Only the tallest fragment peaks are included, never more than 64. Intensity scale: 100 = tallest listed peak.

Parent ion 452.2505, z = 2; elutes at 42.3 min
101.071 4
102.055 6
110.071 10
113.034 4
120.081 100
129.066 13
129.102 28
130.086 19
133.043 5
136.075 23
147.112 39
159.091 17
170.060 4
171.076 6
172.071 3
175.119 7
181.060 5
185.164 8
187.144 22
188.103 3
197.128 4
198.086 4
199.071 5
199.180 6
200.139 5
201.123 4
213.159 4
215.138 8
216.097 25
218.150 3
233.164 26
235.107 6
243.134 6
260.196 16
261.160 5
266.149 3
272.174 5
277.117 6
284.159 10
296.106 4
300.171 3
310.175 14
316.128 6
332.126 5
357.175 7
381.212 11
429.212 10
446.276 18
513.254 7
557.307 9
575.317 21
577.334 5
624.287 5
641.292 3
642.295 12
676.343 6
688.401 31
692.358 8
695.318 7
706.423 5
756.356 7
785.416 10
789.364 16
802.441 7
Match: TNIEWLK (0.99)
Modified residues: none | Formula: C42H66N10O12 | Monoisotopic mass: 902.4862 Da | Bonds covered: 6 of 6 | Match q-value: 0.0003 | Observed mass: 902.486 Da | Order not shown by the fragments: none
Ions assigned:
* 147.112 = y1
* 260.196 = y2
* 446.276 = y3
* 575.317 = y4
* 688.401 = y5
* 802.441 = y6
* 216.097 = b2
* 129.102 = y1-H2O
* 130.086 = y1-NH3
* 557.307 = y4-H2O
* 785.416 = y6-NH3
* 198.086 = b2-H2O
* 199.071 = b2-NH3
* 188.103 = a2
* 357.175 = internal NIE
* 429.212 = internal IEW
* 102.055 = imm E
* 159.091 = imm W

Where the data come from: Source species: Actinia fragacea. The sample: material: nematocysts; extract: SDT buffer protein extract, trypsin digest. Proteins were cut into peptides with trypsin. Data acquired on Q Exactive HF.